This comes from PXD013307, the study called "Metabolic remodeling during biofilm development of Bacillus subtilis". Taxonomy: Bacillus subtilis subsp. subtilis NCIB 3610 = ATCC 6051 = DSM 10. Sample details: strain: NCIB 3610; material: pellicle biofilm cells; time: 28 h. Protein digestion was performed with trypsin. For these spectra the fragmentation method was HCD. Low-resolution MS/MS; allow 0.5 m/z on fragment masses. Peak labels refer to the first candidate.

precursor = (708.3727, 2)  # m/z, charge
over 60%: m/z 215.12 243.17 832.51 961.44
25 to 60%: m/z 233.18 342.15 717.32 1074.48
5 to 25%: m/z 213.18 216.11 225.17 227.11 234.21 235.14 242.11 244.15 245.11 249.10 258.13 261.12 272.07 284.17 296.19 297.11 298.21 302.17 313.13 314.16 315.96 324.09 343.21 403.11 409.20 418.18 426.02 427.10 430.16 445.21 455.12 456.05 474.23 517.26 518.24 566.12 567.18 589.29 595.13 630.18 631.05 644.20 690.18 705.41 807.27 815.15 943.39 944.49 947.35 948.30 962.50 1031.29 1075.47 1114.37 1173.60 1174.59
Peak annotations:
mz,ion
418.18,y3 +NER
517.26,y4 +V
717.32,y6 +SI
832.51,y7 +D
961.44,y8 +E
1074.48,y9 +I
1173.60,y10 +V
243.17,b2 +EL
342.15,b3 +V
455.12,b4 +I
943.39,y8-18
225.17,b2-18
324.09,b3-18
215.12,a2
314.16,a3
962.50,y8 M+1
1075.47,y9 M+1
1174.59,y10 M+1
Shortlist:
1. ELVIEDSIVNER (confidence 99%)
PTMs: none; Bond coverage: 7 of 11; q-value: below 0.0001; From protein: 3-oxo-glucose-6-phosphate:glutamate aminotransferase (ntdA, O07566); Protein positions: 29-40; Species: Bacillus subtilis